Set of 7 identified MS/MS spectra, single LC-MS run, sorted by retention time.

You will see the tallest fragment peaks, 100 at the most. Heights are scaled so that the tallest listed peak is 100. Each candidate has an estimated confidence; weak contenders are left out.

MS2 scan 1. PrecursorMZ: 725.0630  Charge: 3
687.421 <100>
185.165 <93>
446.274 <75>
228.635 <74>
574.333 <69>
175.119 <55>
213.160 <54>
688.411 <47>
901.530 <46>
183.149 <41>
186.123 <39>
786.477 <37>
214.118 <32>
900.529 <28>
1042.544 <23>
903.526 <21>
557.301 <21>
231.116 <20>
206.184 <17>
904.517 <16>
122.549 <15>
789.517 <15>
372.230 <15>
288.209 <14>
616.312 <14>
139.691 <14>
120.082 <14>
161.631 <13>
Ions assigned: y1 +R at 175.12; y2 +I at 288.21; y4 +GT at 446.27; y5 +Q at 574.33; y6 +L at 687.42; y7 +V at 786.48; y8 +N at 900.53; b2 +VL at 213.16; b6 at 616.31; y3-NH3 at 372.23; y3-H2O²⁺ at 186.12; y5-NH3 at 557.30; a2 at 185.17; internal VN at 214.12; internal MV at 231.12; y8 13C at 901.53
Call: VLGSMQAPISGMVNVLQGTIR selected as M+2 (confidence 90%)

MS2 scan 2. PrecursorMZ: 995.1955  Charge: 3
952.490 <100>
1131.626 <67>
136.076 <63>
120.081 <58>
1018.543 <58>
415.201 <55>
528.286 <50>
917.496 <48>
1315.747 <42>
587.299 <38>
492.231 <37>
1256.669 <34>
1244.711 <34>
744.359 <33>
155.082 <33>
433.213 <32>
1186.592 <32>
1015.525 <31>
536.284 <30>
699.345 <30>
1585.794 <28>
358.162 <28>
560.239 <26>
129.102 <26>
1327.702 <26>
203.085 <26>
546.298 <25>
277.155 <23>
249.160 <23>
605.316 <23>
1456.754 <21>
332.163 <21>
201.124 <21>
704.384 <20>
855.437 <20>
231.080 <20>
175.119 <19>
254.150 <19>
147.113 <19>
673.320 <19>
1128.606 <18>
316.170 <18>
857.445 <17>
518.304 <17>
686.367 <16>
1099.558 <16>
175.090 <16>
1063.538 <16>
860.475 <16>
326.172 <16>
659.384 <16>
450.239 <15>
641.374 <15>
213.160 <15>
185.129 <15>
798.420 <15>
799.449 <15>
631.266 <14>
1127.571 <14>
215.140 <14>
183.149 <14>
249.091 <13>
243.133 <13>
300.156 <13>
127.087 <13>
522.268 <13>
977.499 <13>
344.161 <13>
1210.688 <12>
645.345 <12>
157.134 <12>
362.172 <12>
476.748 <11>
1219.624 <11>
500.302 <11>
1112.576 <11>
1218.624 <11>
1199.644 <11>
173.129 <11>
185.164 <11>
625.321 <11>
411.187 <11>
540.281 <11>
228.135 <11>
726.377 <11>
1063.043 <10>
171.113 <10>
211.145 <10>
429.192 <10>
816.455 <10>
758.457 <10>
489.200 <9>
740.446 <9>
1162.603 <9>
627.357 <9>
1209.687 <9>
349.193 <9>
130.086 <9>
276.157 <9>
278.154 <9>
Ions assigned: y1 +K at 147.11; y2 +M at 278.15; y3 +A at 349.19; y4 +T at 450.24; y5 +H at 587.30; y6 +V at 686.37; y7 +L at 799.45; y9 +SE at 1015.53; y10 +I at 1128.61; y11 +A at 1199.64; y12 +G at 1256.67; y13 +A at 1327.70; y14 +E at 1456.75; y15 +E at 1585.79; y19²⁺ at 977.50; y22²⁺ +GGG at 1063.04; y23²⁺ +V at 1112.58; b2 +AL at 185.13; b3 +M[Oxidation] at 332.16; b4 +T at 433.21; b5 +I at 546.30; b6 +I at 659.38; b7 +V at 758.46; y1-H2O at 129.10; y1-NH3 at 130.09; b4-H2O at 415.20; b5-H2O at 528.29; b6-H2O at 641.37; b7-H2O at 740.45; a2 at 157.13; a5 at 518.30; internal GIE at 300.16; internal LM[Oxidation]T at 362.17; y22²⁺ 13C at 1063.54
Call: ALM[Oxidation]TIIVVGGGPTGIEEAGAISELVHTAMK selected as M+2 (confidence 99%)

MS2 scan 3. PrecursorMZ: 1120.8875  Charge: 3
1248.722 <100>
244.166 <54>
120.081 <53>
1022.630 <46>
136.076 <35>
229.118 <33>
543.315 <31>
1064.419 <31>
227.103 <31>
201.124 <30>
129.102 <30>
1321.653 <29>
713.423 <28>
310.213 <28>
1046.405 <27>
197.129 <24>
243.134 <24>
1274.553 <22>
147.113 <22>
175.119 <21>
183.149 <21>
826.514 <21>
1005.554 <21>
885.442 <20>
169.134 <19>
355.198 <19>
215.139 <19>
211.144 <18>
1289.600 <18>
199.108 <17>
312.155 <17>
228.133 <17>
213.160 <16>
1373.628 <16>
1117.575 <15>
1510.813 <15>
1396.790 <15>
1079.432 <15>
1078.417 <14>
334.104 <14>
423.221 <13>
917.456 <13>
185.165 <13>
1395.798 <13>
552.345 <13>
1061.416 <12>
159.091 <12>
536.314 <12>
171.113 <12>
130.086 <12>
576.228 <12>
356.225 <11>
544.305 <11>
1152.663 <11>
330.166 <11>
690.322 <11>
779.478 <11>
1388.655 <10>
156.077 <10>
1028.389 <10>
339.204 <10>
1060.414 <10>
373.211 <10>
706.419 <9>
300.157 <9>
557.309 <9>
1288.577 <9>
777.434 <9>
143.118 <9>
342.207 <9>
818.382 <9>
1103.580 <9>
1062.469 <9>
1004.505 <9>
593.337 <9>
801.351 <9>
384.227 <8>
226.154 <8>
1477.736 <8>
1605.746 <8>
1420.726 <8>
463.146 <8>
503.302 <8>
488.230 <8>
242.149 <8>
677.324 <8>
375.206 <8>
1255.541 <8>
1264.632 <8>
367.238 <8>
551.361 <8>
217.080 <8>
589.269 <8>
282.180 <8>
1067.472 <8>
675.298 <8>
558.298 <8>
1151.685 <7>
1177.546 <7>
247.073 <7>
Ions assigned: y1 +K at 147.11; y2 +P at 244.17; y3 +E at 373.21; y5 +AV at 543.32; y7 +GI at 713.42; y8 +I at 826.51; y10 +PV at 1022.63; y11 +E at 1151.69; y12 +P at 1248.72; y13 +F at 1395.80; y14 +D at 1510.81; b5 at 488.23; b10 at 1064.42; b12 +PI at 1274.55; b13 +V at 1373.63; y1-H2O at 129.10; y1-NH3 at 130.09; y2-H2O at 226.15; y3-H2O at 355.20; y10-NH3²⁺ at 503.30; b10-H2O at 1046.41; internal GIA at 242.15; internal API at 282.18; internal AVE at 300.16; internal PIV at 310.21; internal DTL-H2O at 312.16; internal DTL at 330.17; immonium F at 120.08; y13 13C at 1396.79
Call: TGDTLC[Carbamidomethyl]DETAPIVLESM[Oxidation]DFPEPVIGIAVEPK selected as M+1 (confidence 90%)

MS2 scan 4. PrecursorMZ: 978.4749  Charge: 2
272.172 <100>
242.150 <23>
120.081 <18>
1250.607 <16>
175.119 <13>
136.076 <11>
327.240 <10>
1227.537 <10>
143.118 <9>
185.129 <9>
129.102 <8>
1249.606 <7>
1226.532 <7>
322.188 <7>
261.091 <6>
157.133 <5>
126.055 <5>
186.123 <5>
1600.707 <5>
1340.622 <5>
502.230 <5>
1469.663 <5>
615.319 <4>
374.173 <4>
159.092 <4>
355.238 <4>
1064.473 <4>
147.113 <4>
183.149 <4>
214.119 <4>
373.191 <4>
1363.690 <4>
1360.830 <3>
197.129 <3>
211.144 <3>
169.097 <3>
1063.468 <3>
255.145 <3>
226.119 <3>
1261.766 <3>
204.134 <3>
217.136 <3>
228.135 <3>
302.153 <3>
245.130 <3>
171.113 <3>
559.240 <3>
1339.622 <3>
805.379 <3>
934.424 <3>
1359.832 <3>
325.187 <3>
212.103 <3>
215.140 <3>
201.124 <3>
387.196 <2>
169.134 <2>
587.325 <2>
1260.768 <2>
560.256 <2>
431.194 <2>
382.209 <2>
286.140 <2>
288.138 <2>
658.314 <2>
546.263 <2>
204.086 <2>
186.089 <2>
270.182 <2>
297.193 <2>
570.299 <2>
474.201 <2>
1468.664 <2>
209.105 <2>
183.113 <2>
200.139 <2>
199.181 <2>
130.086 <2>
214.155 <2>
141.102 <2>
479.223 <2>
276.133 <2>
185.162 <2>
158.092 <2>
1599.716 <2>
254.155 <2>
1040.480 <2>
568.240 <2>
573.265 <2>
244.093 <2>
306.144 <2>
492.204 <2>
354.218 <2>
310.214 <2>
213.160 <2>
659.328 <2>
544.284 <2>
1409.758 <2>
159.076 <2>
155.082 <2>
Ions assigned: y1 +R at 175.12; y2 +P at 272.17; y3 +D at 387.20; y4 +D at 502.23; y5 +G at 559.24; y6 +V at 658.31; y7 +F at 805.38; y8 +E at 934.42; y9 +E at 1063.47; y10 +Y at 1226.53; y11 +I at 1339.62; y12 +E at 1468.66; y13 +M at 1599.72; b2 +LA at 185.13; b3 +G at 242.15; b4 +I at 355.24; b6 +ME at 615.32; y1-NH3 at 158.09; y2-NH3 at 255.15; a2 at 157.13; a3 at 214.16; a4 at 327.24; a6 at 587.33; internal GI-CO at 143.12; internal GI at 171.11; internal IM-CO at 217.14; internal IM at 245.13; internal ME at 261.09; internal GIM at 302.15; internal AGIM at 373.19; internal IME at 374.17; internal GIME at 431.19; immonium F at 120.08; immonium Y at 136.08; y9 13C at 1064.47; y10 13C at 1227.54; y11 13C at 1340.62; y12 13C at 1469.66; y13 13C at 1600.71
Call: LAGIMEIYEEFVGDDPR selected as M+2 (confidence 90%)

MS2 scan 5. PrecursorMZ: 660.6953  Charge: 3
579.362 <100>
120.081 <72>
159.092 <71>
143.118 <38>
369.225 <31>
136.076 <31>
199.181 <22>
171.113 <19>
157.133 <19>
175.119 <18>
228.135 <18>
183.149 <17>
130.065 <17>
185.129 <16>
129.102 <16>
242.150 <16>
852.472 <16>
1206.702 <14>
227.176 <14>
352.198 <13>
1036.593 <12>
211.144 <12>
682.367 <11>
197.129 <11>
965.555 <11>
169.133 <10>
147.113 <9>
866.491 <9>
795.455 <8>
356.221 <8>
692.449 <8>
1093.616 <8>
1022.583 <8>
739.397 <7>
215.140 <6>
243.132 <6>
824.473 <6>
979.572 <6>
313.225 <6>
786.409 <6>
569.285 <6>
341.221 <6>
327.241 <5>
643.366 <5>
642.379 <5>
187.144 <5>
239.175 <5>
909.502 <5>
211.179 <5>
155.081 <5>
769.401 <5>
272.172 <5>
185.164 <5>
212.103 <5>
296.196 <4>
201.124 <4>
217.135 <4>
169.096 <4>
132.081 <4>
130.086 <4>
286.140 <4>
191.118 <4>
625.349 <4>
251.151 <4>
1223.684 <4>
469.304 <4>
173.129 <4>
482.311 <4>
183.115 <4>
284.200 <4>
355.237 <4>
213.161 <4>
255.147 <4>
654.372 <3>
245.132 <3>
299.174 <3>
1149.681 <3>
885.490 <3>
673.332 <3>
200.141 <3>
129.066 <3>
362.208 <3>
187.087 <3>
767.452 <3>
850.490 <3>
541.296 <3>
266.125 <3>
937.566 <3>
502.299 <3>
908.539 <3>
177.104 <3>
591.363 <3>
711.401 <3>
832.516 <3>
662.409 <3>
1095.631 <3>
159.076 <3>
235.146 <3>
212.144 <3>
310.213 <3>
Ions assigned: y1 +R at 175.12; y2 +P at 272.17; y3 +P at 369.23; y4 +L at 482.31; y5 +P at 579.36; y6 +I at 692.45; y8 +TW at 979.57; b2 +II at 227.18; b3 +E at 356.22; b4 +L at 469.30; b7 +MDA at 786.41; y2-NH3 at 255.15; y3-NH3 at 352.20; a2 at 199.18; internal DAV at 286.14; immonium W at 159.09
Call: IIELMDAVDTWIPLPPR selected as M+1 (confidence 99%)

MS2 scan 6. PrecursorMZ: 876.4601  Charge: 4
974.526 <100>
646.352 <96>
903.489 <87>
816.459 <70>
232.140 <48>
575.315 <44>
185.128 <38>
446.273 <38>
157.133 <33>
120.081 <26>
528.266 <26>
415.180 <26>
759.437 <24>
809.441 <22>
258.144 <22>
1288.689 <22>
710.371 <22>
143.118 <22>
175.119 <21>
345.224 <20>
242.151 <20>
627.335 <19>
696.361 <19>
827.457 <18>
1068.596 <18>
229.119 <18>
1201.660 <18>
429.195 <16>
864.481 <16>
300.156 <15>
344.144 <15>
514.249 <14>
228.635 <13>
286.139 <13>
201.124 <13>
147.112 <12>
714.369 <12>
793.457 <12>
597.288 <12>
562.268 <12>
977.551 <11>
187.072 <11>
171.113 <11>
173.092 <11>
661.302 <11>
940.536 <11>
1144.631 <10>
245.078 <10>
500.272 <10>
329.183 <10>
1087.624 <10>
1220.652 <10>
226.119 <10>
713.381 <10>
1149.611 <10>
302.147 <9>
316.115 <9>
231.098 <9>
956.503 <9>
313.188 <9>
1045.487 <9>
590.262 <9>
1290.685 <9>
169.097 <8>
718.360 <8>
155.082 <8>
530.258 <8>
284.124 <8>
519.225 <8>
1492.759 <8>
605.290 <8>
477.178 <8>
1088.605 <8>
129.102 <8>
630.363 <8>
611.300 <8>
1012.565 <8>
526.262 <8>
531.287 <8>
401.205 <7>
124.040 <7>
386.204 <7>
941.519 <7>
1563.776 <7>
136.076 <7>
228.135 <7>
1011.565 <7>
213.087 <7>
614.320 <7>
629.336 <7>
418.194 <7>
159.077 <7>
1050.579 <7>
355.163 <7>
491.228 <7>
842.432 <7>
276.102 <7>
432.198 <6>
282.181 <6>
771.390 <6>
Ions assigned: y1 +R at 175.12; y2 +G at 232.14; y3 +L at 345.22; y4 +T at 446.27; y5 +E at 575.32; y6 +A at 646.35; y7 +I at 759.44; y8 +G at 816.46; y9 +S at 903.49; y10 +A at 974.53; y11 +I at 1087.62; y12 +G at 1144.63; y13 +G at 1201.66; y14 +S at 1288.69; y15²⁺ +M[Oxidation] at 718.36; y16 +G at 1492.76; y17 +A at 1563.78; b2 +IA at 185.13; b3 +D at 300.16; b4 +E at 429.20; b5 +V at 528.27; b6 +V at 627.34; b7 +S at 714.37; b8 +I at 827.46; b9 +I at 940.54; b10 +A at 1011.57; b11 +G at 1068.60; b7-H2O at 696.36; b8-H2O at 809.44; b11-H2O at 1050.58; a2 at 157.13; a4 at 401.21; a5 at 500.27; internal GL-CO at 143.12; internal AT-H2O at 155.08; internal AS at 159.08; internal GL at 171.11; internal AT at 173.09; internal AD at 187.07; internal SI at 201.12; internal TE-H2O at 213.09; internal GVA at 228.14; internal EV at 229.12; internal TE at 231.10; internal IAG at 242.15; internal DE at 245.08; internal SGI at 258.14; internal AGM[Oxidation] at 276.10; internal VEG at 286.14; internal AGLA at 313.19; internal ADE at 316.12; internal GIAS at 329.18; internal DEV at 344.14; internal ADEV at 415.18; b10 13C at 1012.57
Call: IADEVVSIIAGLAATEVEGVAGM[Oxidation]SGGIASGIAETLGR selected as M+2 (confidence 99%)

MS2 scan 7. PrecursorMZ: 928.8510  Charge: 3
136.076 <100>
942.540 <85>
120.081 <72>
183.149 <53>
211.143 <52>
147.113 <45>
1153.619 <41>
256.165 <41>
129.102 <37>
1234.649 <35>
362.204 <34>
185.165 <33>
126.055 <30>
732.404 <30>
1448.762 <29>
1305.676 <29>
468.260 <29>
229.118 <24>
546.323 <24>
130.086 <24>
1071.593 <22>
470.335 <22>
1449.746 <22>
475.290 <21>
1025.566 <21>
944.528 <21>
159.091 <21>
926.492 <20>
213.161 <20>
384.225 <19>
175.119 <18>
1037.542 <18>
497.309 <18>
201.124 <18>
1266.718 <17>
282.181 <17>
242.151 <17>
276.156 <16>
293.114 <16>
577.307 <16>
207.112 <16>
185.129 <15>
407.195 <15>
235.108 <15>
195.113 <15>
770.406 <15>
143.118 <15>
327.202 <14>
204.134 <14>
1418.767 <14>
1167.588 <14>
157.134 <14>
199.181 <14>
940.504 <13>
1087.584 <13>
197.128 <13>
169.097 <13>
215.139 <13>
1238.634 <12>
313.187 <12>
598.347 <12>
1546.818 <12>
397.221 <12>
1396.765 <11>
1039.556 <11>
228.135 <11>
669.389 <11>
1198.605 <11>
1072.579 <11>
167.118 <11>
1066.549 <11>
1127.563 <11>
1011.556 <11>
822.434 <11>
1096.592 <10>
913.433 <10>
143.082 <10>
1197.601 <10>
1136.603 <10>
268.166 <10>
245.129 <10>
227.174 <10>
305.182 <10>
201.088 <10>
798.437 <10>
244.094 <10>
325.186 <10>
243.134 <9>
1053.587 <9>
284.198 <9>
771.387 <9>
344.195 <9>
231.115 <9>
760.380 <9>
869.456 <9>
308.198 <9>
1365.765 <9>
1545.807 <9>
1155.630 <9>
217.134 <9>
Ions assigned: y1 +K at 147.11; y2 +G at 204.13; y3 +T at 305.18; y4 +G at 362.20; y5 +I at 475.29; y6 +A at 546.32; y7 +W at 732.40; y9 +PI at 942.54; y10 +E at 1071.59; y11 +Y at 1234.65; y12 +A at 1305.68; y13 +I at 1418.77; b2 +AA at 143.08; b3 +L at 256.17; b4 +A at 327.20; b5 +G at 384.23; b6 +L at 497.31; b8 +TA at 669.39; b9 +E at 798.44; b10 +Q at 926.49; b11 +V at 1025.57; b12 +A at 1096.59; b13 +G at 1153.62; b14 +L at 1266.72; b15 +V at 1365.77; y1-H2O at 129.10; y1-NH3 at 130.09; y4-H2O at 344.20; b13-NH3 at 1136.60; internal AL-CO at 157.13; internal PI-CO at 183.15; internal AL at 185.13; internal LV-CO at 185.17; internal LT-H2O at 197.13; internal AE at 201.09; internal AY-CO at 207.11; internal PI at 211.14; internal LV at 213.16; internal LT at 215.14; internal QV at 228.14; internal AY at 235.11; internal LAG at 242.15; internal VIA at 284.20; internal YE at 293.11; internal ALAG at 313.19; internal PIW at 397.22; internal PIWA at 468.26; immonium Y at 136.08; immonium W at 159.09
Call: AALAGLTAEQVAGLVIAYEPIWAIGTGK selected as M+1 (confidence 99%)

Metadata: The enzyme used for digestion was trypsin. Setup: Q Exactive HF, HCD.